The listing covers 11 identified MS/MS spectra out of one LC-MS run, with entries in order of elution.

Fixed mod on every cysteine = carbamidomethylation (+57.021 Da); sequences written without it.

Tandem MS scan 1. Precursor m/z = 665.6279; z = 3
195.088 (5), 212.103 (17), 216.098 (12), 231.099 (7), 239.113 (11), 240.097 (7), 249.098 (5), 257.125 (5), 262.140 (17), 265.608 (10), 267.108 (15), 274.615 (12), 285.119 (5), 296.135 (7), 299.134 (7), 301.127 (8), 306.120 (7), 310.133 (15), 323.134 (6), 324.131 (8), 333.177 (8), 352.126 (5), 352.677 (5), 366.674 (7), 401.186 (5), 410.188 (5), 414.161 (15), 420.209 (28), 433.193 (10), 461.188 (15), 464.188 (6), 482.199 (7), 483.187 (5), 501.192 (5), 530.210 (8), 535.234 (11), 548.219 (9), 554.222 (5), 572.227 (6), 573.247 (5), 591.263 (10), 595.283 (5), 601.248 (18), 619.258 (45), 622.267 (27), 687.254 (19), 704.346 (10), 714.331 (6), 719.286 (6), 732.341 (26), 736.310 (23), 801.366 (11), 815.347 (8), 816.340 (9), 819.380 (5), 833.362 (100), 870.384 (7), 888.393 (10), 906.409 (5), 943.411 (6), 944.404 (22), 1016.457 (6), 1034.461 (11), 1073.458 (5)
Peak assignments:
195.088 int. GH
212.103 int. PN
216.098 int. SQ
231.099 b4++
239.113 a2
249.098 b2-H2O
257.125 int. QQ
262.140 y2
265.608 b5-H2O++
267.108 b2
274.615 b5++
296.135 a3
299.134 int. PNS
301.127 b6-H2O++
306.120 b3-H2O
310.133 b6++
324.131 b3
333.177 y3
366.674 b7++
401.186 b8-H2O++
410.188 b8++
414.161 int. PNSD
420.209 y4
433.193 a4
461.188 b4
501.192 int. PNSDS
530.210 b5-H2O
535.234 y5
548.219 b5
572.227 int. PNSDSA
573.247 b11-NH3++
591.263 a6
601.248 b6-H2O
619.258 b6
622.267 y6
704.346 a7
714.331 b7-H2O
719.286 y7-NH3
732.341 b7
736.310 y7
801.366 b8-H2O
815.347 y8-H2O
816.340 y8-NH3
819.380 b8
833.362 y8
888.393 b9-H2O
906.409 b9
943.411 y9-H2O
944.404 y9-NH3
1016.457 b10-H2O
1034.461 b10
Candidate peptides:
- HEGHSAISSQQPNSDSADK: 0.90
Calculated monoisotopic mass: 1993.8726 Da; Precursor error: -5.4 ppm; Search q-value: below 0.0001; Organism: Leishmania mexicana; Neutral mass: 1993.862 Da

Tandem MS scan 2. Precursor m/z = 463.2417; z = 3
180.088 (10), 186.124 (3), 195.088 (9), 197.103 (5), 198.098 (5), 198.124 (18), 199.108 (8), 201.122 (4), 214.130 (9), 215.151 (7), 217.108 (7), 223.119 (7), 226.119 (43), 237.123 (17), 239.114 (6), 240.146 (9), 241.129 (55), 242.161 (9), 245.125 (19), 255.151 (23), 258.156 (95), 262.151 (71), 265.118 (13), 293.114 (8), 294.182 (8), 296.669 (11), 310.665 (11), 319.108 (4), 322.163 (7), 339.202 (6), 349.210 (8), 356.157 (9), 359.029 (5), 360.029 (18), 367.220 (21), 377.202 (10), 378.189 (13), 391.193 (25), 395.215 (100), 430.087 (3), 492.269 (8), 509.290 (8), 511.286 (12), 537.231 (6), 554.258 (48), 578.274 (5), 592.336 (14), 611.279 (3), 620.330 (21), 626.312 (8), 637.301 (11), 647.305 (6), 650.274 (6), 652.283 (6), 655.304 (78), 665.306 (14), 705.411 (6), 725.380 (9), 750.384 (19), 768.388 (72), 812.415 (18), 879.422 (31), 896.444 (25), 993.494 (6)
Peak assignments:
198.124 int. PQ-CO
226.119 int. PQ
237.123 int. TY-CO
240.146 b2-H2O
241.129 b2-NH3
245.125 y2-NH3
258.156 b2
262.151 y2
265.118 int. TY
293.114 int. YE
310.665 b5++
339.202 int. PQL
367.220 a3
377.202 b3-H2O
378.189 b3-NH3
391.193 y3
395.215 b3
492.269 b4
537.231 y4-NH3
554.258 y4
592.336 a5
620.330 b5
637.301 y5-H2O
655.304 y5
750.384 y6-H2O
768.388 y6
879.422 y7-NH3
896.444 y7
993.494 y8
Candidate peptides:
- TRHPQLTYESR: 0.99
Calculated monoisotopic mass: 1386.7004 Da; Precursor error: +2.1 ppm; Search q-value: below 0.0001; Organism: Leishmania mexicana; Neutral mass: 1386.703 Da

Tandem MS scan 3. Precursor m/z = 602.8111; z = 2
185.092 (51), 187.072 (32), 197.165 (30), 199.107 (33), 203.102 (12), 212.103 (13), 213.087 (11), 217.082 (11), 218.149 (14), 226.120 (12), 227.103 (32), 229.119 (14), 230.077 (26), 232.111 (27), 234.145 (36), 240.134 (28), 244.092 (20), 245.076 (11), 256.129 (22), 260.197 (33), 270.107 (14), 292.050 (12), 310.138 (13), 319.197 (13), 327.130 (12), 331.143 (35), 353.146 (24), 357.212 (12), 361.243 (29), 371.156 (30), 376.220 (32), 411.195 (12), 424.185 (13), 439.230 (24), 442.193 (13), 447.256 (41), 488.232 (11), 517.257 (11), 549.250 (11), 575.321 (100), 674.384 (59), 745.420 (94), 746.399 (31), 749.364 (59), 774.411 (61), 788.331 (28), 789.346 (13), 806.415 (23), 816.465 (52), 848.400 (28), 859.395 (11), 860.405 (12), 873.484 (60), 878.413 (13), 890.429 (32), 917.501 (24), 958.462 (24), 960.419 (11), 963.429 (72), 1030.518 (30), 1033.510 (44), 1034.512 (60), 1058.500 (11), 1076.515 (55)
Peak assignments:
187.072 b2
218.149 y2
270.107 b3-H2O
319.197 y3
371.156 b4-H2O
376.220 y4
442.193 b5-H2O
447.256 y5
575.321 y7
674.384 y8
745.420 y9
816.465 y10
917.501 y11
1030.518 a13
1058.500 b13
Candidate peptides:
- ADTTAAVGAAGTAK: 0.90
Calculated monoisotopic mass: 1203.6095 Da; Precursor error: -1.6 ppm; Neutral mass: 1203.608 Da

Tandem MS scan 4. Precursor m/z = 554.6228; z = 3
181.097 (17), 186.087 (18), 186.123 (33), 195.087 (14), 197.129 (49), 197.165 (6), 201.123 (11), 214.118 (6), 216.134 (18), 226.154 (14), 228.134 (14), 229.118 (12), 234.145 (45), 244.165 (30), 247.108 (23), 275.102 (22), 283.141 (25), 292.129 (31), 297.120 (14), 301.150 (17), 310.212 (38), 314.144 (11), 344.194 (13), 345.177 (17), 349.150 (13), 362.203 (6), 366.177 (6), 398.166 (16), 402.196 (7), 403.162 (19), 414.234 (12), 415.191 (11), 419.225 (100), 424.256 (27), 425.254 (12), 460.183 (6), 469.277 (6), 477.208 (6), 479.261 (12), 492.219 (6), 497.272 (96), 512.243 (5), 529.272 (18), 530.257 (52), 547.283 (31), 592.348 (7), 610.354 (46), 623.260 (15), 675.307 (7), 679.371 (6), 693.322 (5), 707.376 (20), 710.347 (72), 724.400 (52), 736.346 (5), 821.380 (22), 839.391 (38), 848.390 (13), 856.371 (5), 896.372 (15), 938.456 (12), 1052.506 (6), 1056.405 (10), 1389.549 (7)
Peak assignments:
186.087 int. QG
186.123 int. GK
197.129 int. PV
201.123 int. VE-CO
214.118 int. NV
216.134 y2-H2O
226.154 int. KP
228.134 int. IN
229.118 int. VE
234.145 y2
283.141 b3-H2O
292.129 int. YQ
301.150 b3
310.212 int. PVI
314.144 int. QGQ
344.194 y3-H2O
345.177 y3-NH3
349.150 int. YQG
362.203 y3
402.196 y4-NH3
419.225 y4
424.256 int. PVIN
469.277 a5
477.208 int. YQGQ
479.261 b5-H2O
497.272 b5
529.272 y5-H2O
530.257 y5-NH3
547.283 y5
592.348 b6-H2O
610.354 b6
693.322 y6-NH3
707.376 b7-NH3
710.347 y6
724.400 b7
821.380 y7-H2O
839.391 y7
938.456 y8
1052.506 y9
Candidate peptides:
- DGKPVINVEYQGQSK: 0.99
Calculated monoisotopic mass: 1660.8420 Da; Precursor error: +2.7 ppm; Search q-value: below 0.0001; Organism: Leishmania mexicana; Neutral mass: 1660.847 Da

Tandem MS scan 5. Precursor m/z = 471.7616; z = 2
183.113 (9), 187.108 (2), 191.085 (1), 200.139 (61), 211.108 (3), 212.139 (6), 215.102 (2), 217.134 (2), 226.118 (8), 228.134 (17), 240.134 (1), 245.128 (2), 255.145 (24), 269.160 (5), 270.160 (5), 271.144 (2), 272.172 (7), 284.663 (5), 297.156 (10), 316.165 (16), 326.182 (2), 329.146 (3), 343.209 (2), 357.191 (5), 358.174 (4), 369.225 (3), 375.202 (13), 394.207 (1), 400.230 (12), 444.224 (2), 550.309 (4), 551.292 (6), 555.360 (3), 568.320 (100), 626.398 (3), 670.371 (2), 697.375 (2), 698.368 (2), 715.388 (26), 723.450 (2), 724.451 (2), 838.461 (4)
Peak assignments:
200.139 a2
211.108 b2-NH3
217.134 int. FP-CO
226.118 int. PAG
228.134 b2
245.128 int. FP
255.145 y2-NH3
272.172 y2
284.663 y6++
297.156 int. PAGA
316.165 int. FPA
326.182 y3-NH3
343.209 y3
357.191 b3-H2O
358.174 b3-NH3
375.202 b3
394.207 int. PAGAP
400.230 y4
551.292 y6-NH3
568.320 y6
698.368 y7-NH3
715.388 y7
Candidate peptides:
- NLFPAGAPR: 0.99
Calculated monoisotopic mass: 941.5083 Da; Precursor error: +0.4 ppm; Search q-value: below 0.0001; Organism: Leishmania mexicana; Neutral mass: 941.509 Da

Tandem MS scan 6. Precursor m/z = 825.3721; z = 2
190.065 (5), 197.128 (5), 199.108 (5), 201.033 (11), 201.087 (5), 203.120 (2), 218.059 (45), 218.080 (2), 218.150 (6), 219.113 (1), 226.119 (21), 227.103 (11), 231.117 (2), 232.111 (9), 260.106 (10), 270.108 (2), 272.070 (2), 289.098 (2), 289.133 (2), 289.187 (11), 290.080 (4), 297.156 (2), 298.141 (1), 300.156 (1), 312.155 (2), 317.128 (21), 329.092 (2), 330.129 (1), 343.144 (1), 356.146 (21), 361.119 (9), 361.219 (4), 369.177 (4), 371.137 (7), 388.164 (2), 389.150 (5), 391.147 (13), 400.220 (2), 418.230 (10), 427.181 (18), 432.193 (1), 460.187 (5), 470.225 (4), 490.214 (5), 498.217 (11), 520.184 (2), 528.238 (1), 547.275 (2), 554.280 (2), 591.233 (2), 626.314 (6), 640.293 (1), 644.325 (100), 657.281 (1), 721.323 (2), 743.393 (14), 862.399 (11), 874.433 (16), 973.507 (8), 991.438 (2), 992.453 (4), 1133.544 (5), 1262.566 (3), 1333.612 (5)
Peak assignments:
190.065 a2
197.128 int. VP
199.108 int. PE-CO
201.087 int. AE
203.120 int. VM-CO
218.059 b2
218.150 y2
227.103 int. PE
231.117 int. VM
232.111 int. CV-CO
260.106 int. CV
272.070 int. EC-H2O
289.133 a3
289.187 y3
290.080 int. EC
300.156 int. VAE
317.128 b3
330.129 int. EEA
356.146 int. PEE
361.119 int. AEC
371.137 int. ECV-H2O
388.164 b4
389.150 int. ECV
391.147 int. CVM
400.220 y4-H2O
418.230 y4
427.181 int. PEEA
460.187 int. CVAE
490.214 int. CVMV
498.217 int. PEEAA
547.275 y5
626.314 y6-H2O
644.325 y6
743.393 y7
874.433 y8
973.507 y9
1262.566 y11
1333.612 y12
Candidate peptides:
- GCVAECVMVPEEAAK: 0.99
Calculated monoisotopic mass: 1648.7259 Da; Precursor error: +2.3 ppm; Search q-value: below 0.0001; Organism: Leishmania mexicana; Neutral mass: 1648.730 Da

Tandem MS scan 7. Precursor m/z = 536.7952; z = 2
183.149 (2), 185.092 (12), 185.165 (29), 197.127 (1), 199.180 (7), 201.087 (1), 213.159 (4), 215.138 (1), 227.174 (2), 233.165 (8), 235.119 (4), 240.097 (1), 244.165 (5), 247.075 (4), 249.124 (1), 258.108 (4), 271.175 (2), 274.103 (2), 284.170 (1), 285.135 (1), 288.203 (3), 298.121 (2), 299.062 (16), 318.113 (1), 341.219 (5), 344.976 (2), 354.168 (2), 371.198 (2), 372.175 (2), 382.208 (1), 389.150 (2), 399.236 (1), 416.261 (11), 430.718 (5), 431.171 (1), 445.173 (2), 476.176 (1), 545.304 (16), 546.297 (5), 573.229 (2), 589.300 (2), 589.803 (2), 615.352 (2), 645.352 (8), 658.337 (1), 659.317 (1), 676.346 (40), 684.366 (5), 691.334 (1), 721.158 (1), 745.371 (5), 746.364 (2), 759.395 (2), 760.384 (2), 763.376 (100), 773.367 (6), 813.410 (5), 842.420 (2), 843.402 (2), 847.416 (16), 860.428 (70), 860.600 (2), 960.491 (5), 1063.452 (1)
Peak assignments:
185.092 int. PS
185.165 a2
197.127 int. VP
213.159 b2
240.097 int. EQ-H2O
258.108 int. EQ
271.175 y2-NH3
288.203 y2
389.150 int. MEQ
399.236 y3-NH3
416.261 y3
430.718 y7++
445.173 int. PSME
545.304 y4
658.337 y5-H2O
659.317 y5-NH3
676.346 y5
745.371 y6-H2O
763.376 y6
842.420 y7-H2O
843.402 y7-NH3
860.428 y7
Candidate peptides:
- LVPSMEQLR: 0.99
Calculated monoisotopic mass: 1071.5747 Da; Precursor error: +1.1 ppm; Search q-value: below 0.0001; Organism: Leishmania mexicana; Neutral mass: 1071.576 Da

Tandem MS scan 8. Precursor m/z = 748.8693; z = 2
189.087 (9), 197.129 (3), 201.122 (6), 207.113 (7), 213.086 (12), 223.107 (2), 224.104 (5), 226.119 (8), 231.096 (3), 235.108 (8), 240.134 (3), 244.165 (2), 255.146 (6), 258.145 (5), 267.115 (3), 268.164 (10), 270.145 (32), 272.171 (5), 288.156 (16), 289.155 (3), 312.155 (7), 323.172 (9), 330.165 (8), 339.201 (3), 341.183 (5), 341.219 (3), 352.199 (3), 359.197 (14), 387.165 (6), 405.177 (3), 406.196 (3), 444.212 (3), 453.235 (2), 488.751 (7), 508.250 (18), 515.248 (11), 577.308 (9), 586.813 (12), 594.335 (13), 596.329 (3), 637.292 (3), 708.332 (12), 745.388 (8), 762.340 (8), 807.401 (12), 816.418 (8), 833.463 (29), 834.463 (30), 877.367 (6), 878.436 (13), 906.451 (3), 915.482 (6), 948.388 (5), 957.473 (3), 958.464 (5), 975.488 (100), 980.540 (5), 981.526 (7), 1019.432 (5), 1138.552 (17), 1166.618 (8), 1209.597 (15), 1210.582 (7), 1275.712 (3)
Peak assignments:
189.087 b2
207.113 int. AY-CO
235.108 int. AY
240.134 int. SVA-H2O
258.145 int. SVA
268.164 int. PAV
270.145 b3-H2O
288.156 b3
339.201 int. PAVA
341.183 b4-H2O
359.197 b4
405.177 int. AEGF
508.250 y4
637.292 y5
708.332 y6
807.401 y7
878.436 y8
957.473 y9-H2O
958.464 y9-NH3
975.488 y9
1138.552 y10
1209.597 y11
Candidate peptides:
- TSVAYPAVAEGFER: 0.90
Calculated monoisotopic mass: 1495.7307 Da; Precursor error: -4.4 ppm; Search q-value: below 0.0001; Organism: Leishmania mexicana; Neutral mass: 1495.724 Da

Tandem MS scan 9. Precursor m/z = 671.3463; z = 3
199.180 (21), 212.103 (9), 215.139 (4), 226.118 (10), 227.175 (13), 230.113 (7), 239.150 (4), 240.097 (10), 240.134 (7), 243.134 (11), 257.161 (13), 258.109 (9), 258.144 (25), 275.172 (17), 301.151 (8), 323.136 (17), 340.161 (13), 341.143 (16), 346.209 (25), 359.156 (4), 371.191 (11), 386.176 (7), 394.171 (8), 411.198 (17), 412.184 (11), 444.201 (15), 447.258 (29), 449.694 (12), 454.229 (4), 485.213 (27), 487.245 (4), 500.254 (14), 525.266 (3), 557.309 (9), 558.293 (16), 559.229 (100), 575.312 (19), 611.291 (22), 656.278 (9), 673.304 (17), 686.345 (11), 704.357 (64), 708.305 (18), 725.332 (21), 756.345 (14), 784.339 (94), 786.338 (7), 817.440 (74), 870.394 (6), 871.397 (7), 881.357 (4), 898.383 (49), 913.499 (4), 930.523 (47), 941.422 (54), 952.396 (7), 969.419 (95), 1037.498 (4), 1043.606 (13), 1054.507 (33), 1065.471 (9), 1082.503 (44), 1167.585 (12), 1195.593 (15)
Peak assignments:
199.180 int. LL-CO
212.103 int. QT-H2O
215.139 int. LE-CO
226.118 int. PQ
227.175 int. LL
230.113 int. QT
240.097 int. EQ-H2O
243.134 int. LE
257.161 y2-H2O
258.109 int. EQ
258.144 y2-NH3
275.172 y2
301.151 int. QTA
340.161 int. PQN
341.143 int. DPQ
346.209 y3
359.156 int. EQT
371.191 int. LEQ
386.176 int. NRD
411.198 int. PQNA
444.201 b3
447.258 y4
449.694 b7++
485.213 b8++
557.309 y5-H2O
558.293 y5-NH3
559.229 b4
575.312 y5
656.278 b5
686.345 y6-H2O
704.357 y6
756.345 a6
784.339 b6
817.440 y7
881.357 b7-NH3
898.383 b7
913.499 y8-NH3
930.523 y8
941.422 a8
952.396 b8-NH3
969.419 b8
1043.606 y9
1054.507 a9
1065.471 b9-NH3
1082.503 b9
1167.585 a10
1195.593 b10
Candidate peptides:
- [Acetyl]-MNRDPQNALLLEQTAQK: 0.99
Calculated monoisotopic mass: 2011.0157 Da; Precursor error: +0.7 ppm; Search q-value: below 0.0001; Organism: Leishmania mexicana; Neutral mass: 2011.017 Da

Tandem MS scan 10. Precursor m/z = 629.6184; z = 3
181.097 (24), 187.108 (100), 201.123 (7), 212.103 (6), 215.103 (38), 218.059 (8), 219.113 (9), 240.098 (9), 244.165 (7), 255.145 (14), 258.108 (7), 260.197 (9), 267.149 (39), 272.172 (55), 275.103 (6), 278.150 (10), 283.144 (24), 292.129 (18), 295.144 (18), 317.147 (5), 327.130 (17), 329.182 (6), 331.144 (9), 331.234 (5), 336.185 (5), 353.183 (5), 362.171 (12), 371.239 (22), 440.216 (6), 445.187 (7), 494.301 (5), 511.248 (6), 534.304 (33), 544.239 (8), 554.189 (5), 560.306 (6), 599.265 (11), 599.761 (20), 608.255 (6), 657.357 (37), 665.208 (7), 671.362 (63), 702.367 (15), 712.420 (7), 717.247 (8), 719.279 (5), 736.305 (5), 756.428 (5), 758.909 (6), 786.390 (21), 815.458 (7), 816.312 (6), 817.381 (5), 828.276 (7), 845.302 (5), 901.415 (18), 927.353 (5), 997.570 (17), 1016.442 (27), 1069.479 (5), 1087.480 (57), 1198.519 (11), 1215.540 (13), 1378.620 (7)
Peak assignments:
187.108 a2
215.103 b2
255.145 y2-NH3
267.149 int. FF-CO
272.172 y2
292.129 int. YQ
295.144 int. FF
336.185 y5++
362.171 b3
371.239 y3
534.304 y4
544.239 y9++
599.265 y10-H2O++
599.761 y10-NH3++
671.362 y5
786.390 y6
901.415 y7
1016.442 y8
1069.479 y9-H2O
1087.480 y9
1198.519 y10-NH3
1215.540 y10
Candidate peptides:
- DVFFYQADDDHYVPR: 0.99
Calculated monoisotopic mass: 1885.8271 Da; Precursor error: +3.3 ppm; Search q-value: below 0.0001; Organism: Leishmania mexicana; Neutral mass: 1885.833 Da

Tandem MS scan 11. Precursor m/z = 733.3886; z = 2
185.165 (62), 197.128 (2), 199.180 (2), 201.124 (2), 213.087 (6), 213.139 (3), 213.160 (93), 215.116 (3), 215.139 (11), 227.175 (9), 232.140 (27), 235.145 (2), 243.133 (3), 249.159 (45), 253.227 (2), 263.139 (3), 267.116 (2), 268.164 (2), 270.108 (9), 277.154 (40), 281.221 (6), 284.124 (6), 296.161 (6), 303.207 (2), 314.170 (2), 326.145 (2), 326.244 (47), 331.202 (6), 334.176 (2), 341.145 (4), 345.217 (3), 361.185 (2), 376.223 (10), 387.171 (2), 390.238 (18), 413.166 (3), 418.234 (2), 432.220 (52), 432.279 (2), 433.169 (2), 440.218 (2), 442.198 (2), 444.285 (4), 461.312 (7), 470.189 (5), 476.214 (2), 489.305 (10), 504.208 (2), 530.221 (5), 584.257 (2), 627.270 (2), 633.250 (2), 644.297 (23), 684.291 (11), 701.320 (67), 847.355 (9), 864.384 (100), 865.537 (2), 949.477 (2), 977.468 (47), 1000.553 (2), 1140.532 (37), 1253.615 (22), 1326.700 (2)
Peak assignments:
185.165 a2
199.180 int. IL-CO
213.087 int. PD
213.160 b2
215.116 y2-NH3
227.175 int. IL
232.140 y2
249.159 int. LY-CO
270.108 int. GPD
277.154 int. LY
284.124 int. PDA
326.244 b3
334.176 int. IYG
341.145 int. GPDA
361.185 y3
390.238 int. ILY
413.166 int. PDAE
432.220 y4
433.169 int. YGPD
440.218 int. YIY
461.312 a4
470.189 int. PDAEG
489.305 b4
530.221 y5-NH3
627.270 y6-NH3
644.297 y6
684.291 y7-NH3
701.320 y7
847.355 y8-NH3
864.384 y8
977.468 y9
1140.532 y10
1253.615 y11
Candidate peptides:
- VILYIYGPDAEGR: 0.99
Calculated monoisotopic mass: 1464.7613 Da; Precursor error: +0.9 ppm; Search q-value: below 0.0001; Organism: Leishmania mexicana; Neutral mass: 1464.763 Da

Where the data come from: The sample was taken from Leishmania mexicana MHOM/GT/2001/U1103. The digest was prepared with trypsin. Precursors were fragmented using HCD; instrument: Q Exactive.